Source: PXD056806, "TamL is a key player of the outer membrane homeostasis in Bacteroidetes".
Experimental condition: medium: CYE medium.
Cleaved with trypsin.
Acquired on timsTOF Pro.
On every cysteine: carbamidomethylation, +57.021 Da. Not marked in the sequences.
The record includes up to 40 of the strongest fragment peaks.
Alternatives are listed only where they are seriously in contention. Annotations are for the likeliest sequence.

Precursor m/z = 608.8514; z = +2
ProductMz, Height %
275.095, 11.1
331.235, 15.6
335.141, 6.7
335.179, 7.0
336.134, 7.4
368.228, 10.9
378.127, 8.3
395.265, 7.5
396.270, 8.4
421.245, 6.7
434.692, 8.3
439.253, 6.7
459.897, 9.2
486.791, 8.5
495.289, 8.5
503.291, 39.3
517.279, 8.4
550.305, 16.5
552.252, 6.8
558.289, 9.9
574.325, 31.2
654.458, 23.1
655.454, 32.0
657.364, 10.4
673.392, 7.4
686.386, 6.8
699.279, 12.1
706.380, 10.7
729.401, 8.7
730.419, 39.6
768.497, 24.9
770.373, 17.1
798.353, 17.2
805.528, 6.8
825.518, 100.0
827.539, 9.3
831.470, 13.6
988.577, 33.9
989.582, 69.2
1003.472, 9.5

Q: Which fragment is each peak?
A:
y8	825.518
y9	988.577
y7	768.497
y6	654.458
y10-H2O++	550.305
y3	331.235
int. PIIA	395.265

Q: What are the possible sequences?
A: VEYGNPIIAIK [99%]

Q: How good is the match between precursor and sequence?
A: Expected m/z 608.8504; deviation +1.6 ppm.

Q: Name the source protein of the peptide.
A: Heat shock protein Hsp90 (Fjoh_0260, A5FND0), residues 54 to 64.

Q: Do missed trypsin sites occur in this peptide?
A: There are none.